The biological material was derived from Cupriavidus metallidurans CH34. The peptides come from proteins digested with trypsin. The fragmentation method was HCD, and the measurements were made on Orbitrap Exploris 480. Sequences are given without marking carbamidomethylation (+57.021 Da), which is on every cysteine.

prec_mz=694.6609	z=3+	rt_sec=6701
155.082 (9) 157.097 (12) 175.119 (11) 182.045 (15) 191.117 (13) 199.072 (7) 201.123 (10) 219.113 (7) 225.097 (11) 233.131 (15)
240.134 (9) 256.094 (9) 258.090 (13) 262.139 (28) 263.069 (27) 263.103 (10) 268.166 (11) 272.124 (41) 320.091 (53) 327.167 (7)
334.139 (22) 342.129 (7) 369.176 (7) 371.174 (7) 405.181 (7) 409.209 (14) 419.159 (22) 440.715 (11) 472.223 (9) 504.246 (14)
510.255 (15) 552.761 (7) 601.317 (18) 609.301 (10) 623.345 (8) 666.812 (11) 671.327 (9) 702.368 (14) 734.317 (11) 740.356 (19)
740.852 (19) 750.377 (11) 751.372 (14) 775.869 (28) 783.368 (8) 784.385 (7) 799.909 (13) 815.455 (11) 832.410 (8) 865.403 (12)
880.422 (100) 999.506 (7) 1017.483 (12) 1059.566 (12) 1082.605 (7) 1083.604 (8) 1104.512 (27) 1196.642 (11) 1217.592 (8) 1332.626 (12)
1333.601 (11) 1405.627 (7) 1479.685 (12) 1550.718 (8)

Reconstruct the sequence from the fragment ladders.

With m/z 694.6609 and charge 3+, the precursor has a neutral mass of 2080.961 Da.

y ions, from the C-terminus, starting at water plus a proton (19.018):
y2 262.139: +243.121 = a gap, perhaps D + K, or R + S
y3 409.209: +147.070 = F
y4 510.255: +101.046 = T
y5 623.345: +113.090 = L/I
y6 783.368: +160.023 = C(+57.02)
y7 880.422: +97.054 = P
y8 1017.483: +137.061 = H
y9 1104.512: +87.029 = S
y10 1217.592: +113.080 = L/I
y11 1332.626: +115.034 = D
y12 1479.685: +147.059 = F
y13 1550.718: +71.033 = A
End of the y ladder to MH+: 531.25 = a gap, not read here

b ladder, read from the N-terminal end, beginning with a proton (1.007):
b(n) 157.097: +156.090 = a gap, perhaps R, or G + V
b(n) 272.124: +115.027 = D
b(n) 419.159: +147.035 = M(+15.99)

From b 419.159, y 1550.718 and the neutral mass: 113.10 = L/I

These singly charged ions give only part of the sequence: <156.090>DM[+15.9949]LAFDLSHPCLTF<243.121>. L is written for L/I.

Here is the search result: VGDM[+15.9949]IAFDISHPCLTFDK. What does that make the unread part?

Gap 156.090 -> VG (156.090)
Gap 243.121 -> DK (243.122)
The whole peptide comes to 2080.960 Da, against 2080.961 measured.

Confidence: very strong
Peaks accounted for:
y(7) 880.42
GDM[+15.9949] internal 320.09
b(3) 272.12
y(2) 262.14
y(13) 2+ 775.87
DM[+15.9949] internal 263.07
y(9) 1104.51
AFD internal 334.14
b(4) 419.16
y(12) 2+ M+1 740.85
y(12) 2+ 740.36
y(4) 510.26
y(3) 409.21
AF-CO internal 191.12
PC internal 258.09
y(8) 1017.48
y(12) 1479.69
b(2) 157.10
y(11) 1332.63
SH internal 225.10
PCLTFD internal 734.32
y(7) 2+ 440.72
y(11) 2+ 666.81
y(10) 2+ 609.30
IS internal 201.12
FD internal 263.10
PCLT internal 472.22
y(13) 1550.72
y(14) 2+ 832.41
y(10) 1217.59
y(5) 623.35
y(6) 783.37
PCL internal 371.17
AF internal 219.11
y(9) 2+ 552.76